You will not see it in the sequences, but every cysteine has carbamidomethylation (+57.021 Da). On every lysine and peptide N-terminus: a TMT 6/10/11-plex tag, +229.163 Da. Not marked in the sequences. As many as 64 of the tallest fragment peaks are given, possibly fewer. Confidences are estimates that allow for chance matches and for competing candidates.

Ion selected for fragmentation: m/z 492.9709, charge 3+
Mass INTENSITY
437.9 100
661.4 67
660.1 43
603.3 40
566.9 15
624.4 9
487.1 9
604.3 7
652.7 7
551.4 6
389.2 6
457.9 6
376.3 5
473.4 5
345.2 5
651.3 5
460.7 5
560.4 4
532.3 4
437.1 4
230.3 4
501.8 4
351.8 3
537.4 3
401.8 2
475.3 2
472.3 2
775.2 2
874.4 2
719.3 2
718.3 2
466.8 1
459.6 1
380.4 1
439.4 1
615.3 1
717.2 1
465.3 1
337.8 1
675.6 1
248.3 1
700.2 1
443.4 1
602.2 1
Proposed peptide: DKGDAGVK
P(correct): 99%
PTMs: only the fixed ones
Chemical formula: C56[13C]12H116N13[15N]3O19
Calculated monoisotopic mass: 1475.8916 Da
Error: -0.5 ppm
Intensity explained: 51%
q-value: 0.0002
Source protein: D-beta-hydroxybutyrate dehydrogenase, mitochondrial (Bdh1, Q80XN0)
Residues the ladder does not order: K2-D4
Ions assigned: y1 (376.3), y2 (475.3), y3 (532.3), y4 (603.3), y7²⁺ (566.9), b1 (345.2), b4²⁺ (437.9), b5²⁺ (473.4), b6²⁺ (501.8), b7²⁺ (551.4), precursor-H2O³⁺ (487.1), y4+i (604.3)

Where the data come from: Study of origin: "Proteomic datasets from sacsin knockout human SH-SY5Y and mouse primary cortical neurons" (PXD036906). The sample was prepared from Mus musculus. The proteins underwent trypsin digestion. Fragmentation mode: CID. The fragment scans are low resolution (about ±0.5 m/z).